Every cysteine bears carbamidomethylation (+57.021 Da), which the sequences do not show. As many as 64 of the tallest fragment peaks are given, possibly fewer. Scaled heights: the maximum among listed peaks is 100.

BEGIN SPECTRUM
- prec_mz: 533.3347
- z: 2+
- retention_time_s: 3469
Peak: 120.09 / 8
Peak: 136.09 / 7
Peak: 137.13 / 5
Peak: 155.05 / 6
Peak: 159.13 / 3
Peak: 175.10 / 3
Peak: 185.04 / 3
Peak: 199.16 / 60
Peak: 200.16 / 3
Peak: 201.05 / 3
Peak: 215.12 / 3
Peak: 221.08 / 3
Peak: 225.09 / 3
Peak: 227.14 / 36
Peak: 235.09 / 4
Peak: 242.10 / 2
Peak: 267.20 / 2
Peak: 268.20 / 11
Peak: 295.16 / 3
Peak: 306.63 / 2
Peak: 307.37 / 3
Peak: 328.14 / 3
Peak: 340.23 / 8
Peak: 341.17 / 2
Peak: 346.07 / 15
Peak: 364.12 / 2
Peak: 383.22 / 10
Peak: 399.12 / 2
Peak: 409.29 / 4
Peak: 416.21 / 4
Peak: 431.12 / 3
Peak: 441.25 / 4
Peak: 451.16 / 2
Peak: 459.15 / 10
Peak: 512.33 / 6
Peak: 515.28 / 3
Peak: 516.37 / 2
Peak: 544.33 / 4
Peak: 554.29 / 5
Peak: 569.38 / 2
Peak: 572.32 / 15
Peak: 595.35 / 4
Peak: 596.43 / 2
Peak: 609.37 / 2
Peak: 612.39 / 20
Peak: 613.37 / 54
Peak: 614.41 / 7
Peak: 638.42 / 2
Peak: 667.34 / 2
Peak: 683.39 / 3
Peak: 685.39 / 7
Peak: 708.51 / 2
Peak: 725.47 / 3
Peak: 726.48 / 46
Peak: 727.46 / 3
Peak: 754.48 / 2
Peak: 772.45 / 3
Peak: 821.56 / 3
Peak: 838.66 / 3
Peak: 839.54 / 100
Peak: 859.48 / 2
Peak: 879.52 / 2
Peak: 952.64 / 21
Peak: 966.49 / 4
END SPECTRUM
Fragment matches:
* 155.05 = y1
* 199.16 = a2
* 227.14 = b2
* 268.20 = y2
* 340.23 = b3
* 383.22 = y3
* 512.33 = y4
* 554.29 = b5
* 595.35 = y5-H2O
* 613.37 = y5
* 614.41 = y5 13C
* 683.39 = b6
* 726.48 = y6
* 727.46 = y6 13C
* 821.56 = y7-H2O
* 839.54 = y7
* 952.64 = y8
Leading candidate: ILLITEDLK(+8)
Confidence in the match: almost certain, 99%
Elemental formula: C43[13C]6H88N8[15N]2O15
Monoisotopic mass: 1064.6573 Da
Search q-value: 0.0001
Protein: Peptidyl-prolyl cis-trans isomerase D (PPID, Q08752)
Residues: 219-227
Organism: Homo sapiens
Measured neutral mass: 1064.655 Da
Stretches of unproven order: none

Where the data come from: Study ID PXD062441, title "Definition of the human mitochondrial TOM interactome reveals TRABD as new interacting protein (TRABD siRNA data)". The sample was prepared from Homo sapiens. Experimental condition: strain: HEK293 Flp-In T-REx; material: whole cell lysate; medium: SILAC DMEM high glucose with 10% dialyzed FBS; time: 72 h after siRNA transfection; silac mix: TRABD siRNA versus non-targeting siRNA. Proteolytic enzyme: trypsin. MS instrument: Orbitrap Ascend | fragmentation: HCD. MS2 resolution: low (0.5 m/z tolerance).